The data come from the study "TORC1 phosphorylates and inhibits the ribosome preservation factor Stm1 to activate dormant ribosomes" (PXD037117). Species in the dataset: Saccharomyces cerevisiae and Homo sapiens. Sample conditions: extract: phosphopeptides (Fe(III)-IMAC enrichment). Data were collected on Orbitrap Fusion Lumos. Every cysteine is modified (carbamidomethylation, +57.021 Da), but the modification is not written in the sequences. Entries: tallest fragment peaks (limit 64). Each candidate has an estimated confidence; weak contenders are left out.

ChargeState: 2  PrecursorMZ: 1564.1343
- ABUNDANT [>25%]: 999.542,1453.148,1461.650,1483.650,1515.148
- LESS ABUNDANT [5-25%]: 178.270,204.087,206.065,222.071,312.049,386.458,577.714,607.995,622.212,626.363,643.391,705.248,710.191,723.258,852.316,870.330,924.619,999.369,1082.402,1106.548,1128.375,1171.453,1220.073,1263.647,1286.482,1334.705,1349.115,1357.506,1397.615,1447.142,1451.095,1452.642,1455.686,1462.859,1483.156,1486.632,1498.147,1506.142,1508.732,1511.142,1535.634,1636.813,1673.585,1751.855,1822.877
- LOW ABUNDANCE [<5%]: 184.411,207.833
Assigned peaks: no assignments
Matches: unknown
Neutral mass: 3126.254 Da